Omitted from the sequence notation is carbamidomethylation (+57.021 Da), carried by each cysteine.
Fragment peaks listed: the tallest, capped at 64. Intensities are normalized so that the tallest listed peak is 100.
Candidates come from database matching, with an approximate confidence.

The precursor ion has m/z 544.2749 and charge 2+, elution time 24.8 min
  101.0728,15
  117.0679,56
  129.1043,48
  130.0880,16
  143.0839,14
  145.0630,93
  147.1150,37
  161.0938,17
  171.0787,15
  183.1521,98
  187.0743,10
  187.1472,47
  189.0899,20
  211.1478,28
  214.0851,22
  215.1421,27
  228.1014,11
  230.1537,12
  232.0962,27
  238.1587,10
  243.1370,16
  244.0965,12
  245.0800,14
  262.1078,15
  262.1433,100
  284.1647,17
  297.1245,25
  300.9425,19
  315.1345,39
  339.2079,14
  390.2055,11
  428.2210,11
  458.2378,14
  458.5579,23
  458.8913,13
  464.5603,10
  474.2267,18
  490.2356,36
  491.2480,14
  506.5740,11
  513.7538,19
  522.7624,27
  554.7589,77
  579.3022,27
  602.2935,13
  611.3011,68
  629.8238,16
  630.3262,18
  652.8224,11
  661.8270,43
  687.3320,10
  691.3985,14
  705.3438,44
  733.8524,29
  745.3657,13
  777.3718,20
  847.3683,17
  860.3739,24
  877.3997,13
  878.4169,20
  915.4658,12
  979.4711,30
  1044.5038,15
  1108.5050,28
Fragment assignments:
262.1078,y2 +QD
390.2055,y3 +K
491.2480,y4 +T
877.3997,y7 +QEE
211.1478,b2 +PI
339.2079,b3 +Q
244.0965,y2-H2O
245.0800,y2-NH3
474.2267,y4-NH3
602.2935,y5-H2O
860.3739,y7-NH3
183.1521,a2
101.0728,immonium Q
Best hit: PIQEETKQD
ID confidence: likely, 75%
Measured neutral mass: 1086.535 Da

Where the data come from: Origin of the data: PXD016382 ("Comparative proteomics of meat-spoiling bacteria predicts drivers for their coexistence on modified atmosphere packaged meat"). Recorded for this sample: material: bacterial cells; medium: meat simulation medium; time: exponential growth phase. The digest was prepared with trypsin. Acquisition details: instrument Q Exactive HF-X, fragmentation HCD.